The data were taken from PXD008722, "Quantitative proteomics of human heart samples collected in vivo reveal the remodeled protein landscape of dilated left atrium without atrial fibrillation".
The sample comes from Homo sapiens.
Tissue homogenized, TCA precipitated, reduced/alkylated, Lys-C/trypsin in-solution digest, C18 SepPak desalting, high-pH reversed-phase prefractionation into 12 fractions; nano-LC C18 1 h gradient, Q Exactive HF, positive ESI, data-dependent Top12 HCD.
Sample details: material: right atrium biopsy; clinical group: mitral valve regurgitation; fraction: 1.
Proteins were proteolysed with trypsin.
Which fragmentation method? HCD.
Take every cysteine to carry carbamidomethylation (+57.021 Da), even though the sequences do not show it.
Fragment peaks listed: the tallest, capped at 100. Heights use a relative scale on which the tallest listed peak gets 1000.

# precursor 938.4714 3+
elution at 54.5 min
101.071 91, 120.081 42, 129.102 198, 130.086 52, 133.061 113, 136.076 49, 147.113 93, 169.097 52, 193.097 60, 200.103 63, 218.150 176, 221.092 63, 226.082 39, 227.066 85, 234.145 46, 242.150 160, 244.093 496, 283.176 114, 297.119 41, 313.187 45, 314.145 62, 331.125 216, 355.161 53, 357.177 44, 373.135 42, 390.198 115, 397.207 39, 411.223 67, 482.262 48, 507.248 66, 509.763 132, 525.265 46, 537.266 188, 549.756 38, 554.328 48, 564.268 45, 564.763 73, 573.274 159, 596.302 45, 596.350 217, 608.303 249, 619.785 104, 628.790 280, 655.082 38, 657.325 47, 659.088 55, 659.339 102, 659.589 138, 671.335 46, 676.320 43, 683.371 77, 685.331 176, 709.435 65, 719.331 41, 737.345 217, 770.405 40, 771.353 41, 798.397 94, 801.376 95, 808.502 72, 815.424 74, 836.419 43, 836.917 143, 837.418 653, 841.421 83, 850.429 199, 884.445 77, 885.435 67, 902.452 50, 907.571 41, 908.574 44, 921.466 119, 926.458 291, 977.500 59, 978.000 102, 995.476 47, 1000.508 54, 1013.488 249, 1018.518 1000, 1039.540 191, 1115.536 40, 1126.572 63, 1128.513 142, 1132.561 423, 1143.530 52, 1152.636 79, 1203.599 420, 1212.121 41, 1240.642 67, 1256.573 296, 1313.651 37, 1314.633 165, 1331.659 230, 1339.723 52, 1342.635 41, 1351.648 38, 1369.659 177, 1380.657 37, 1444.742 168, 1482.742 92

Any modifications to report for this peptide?
Yes, the peptide carries deamidation on N25.

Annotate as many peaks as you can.
147.113 = y1 +K, 218.150 = y2 +A, 390.198 = y4 +GN(deam), 537.266 = y5 +F, 608.303 = y6 +A, 737.345 = y7 +E, 850.429 = y8 +L, 921.466 = y9 +A, 1018.518 = y10 +P, 509.763 = y10²⁺, 1132.561 = y11 +N, 1203.599 = y12 +A, 1331.659 = y13 +Q, 1444.742 = y14 +I, 244.093 = b2 +DQ, 331.125 = b3 +S, 884.445 = b9, 1013.488 = b10 +E, 507.248 = b10²⁺, 1128.513 = b11 +D, 564.763 = b11²⁺, 1256.573 = b12 +Q, 628.790 = b12²⁺, 1369.659 = b13 +I, 685.331 = b13²⁺, 1482.742 = b14 +I, 841.421 = b16²⁺ +QA, 129.102 = y1-H2O, 130.086 = y1-NH3, 719.331 = y7-H2O, 1000.508 = y10-H2O, 1115.536 = y11-NH3, 1313.651 = y13-H2O, 1314.633 = y13-NH3, 657.325 = y13-H2O²⁺, 770.405 = y15-H2O²⁺, 226.082 = b2-H2O, 227.066 = b2-NH3, 995.476 = b10-H2O, 619.785 = b12-H2O²⁺, 1351.648 = b13-H2O, 169.097 = int PA, 200.103 = int QA, 242.150 = int QI, 283.176 = int PGK, 313.187 = int IQA, 314.145 = int QAN, 357.177 = int DQI, 373.135 = int EDQ, 411.223 = int PALE, 482.262 = int PALEA, 554.328 = int PGKGTL, 101.071 = imm Q, 120.081 = imm F

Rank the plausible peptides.
#1 DQSPGKGTLEDQIIQANPALEAFGN(deam)AK | 0.98

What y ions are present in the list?
y1, y2, y4, y5, y6, y7, y8, y9, y10, y11, y12, y13 and y14.

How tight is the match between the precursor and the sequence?
That is an error of +1.6 ppm, since the calculated m/z is 938.4699.

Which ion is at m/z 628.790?
Assignment for m/z 628.790: b12²⁺, i.e. the first 12 residues (DQSPGKGTLEDQ), charge 2+.

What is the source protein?
Myosin-7 (MYH7, P12883), residues 208 to 234.